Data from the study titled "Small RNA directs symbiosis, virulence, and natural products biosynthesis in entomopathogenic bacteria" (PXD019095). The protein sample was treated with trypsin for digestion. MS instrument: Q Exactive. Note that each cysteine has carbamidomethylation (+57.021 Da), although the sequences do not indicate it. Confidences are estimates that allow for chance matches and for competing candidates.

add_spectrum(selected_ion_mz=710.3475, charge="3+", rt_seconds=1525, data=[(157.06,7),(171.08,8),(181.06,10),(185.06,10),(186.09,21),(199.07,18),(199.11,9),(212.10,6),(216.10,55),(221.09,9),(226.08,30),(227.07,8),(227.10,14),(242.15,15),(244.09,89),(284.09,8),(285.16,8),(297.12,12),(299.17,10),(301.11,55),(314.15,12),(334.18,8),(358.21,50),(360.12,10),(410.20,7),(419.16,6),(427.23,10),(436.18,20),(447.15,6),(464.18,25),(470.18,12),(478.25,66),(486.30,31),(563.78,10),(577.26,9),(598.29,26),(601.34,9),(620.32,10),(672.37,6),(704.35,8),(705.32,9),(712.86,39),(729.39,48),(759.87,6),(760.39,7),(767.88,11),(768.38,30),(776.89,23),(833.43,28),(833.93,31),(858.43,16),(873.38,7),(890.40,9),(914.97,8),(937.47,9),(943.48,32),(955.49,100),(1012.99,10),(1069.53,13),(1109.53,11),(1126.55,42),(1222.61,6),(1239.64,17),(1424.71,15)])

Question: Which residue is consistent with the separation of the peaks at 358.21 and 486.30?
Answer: The interval measures 128.09 and matches lysine (K), residue mass 128.09.

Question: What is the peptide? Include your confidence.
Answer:
* NEGYLQGQLGNPEGADKPNK - 0.99

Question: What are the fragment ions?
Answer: 186.09 [internal-QG], 199.11 [internal-PE-CO], 212.10 [internal-NP], 216.10 [a2+], 221.09 [internal-GY], 226.08 [b2-H2O+], 227.07 [b2-NH3+], 227.10 [internal-PE], 242.15 [internal-LQ], 244.09 [b2+], 284.09 [b3-NH3+], 285.16 [internal-LGN], 299.17 [internal-LQG], 301.11 [b3+], 314.15 [internal-QGQ], 334.18 [internal-GYL], 358.21 [y3+], 427.23 [internal-LQGQ], 436.18 [a4+], 447.15 [b4-NH3+], 464.18 [b4+], 470.18 [internal-PEGAD], 478.25 [y9++], 486.30 [y4+], 563.78 [y11++], 577.26 [b5+], 598.29 [internal-PEGADK], 620.32 [y12++], 672.37 [y6+], 704.35 [prec-H2O+++], 705.32 [b6+], 712.86 [y14++], 729.39 [y7+], 767.88 [y15-H2O++], 768.38 [y15-NH3++], 776.89 [y15++], 833.43 [y16++], 833.93 [y16++ 13C], 858.43 [y8+], 873.38 [b8-NH3+], 890.40 [b8+], 914.97 [y17++], 937.47 [y9-H2O+], 943.48 [y18++], 955.49 [y9+], 1069.53 [y10+], 1109.53 [y11-NH3+], 1126.55 [y11+], 1222.61 [y12-NH3+], 1239.64 [y12+], 1424.71 [y14+]

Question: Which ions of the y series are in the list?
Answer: y3, y4, y6, y7, y8, y9, y10, y11, y12, y14, y15, y16, y17 and y18.

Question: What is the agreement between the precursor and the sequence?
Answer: Referenced to the computed m/z of 710.3468, the error is +1.0 ppm.

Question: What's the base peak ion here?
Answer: m/z 955.49 is identified as y9+, representing the last 9 residues (PEGADKPNK), charge 1+.

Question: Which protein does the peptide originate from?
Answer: Fructose-bisphosphate aldolase (fbaA, A0A6L9JJG4), residues 306 to 325.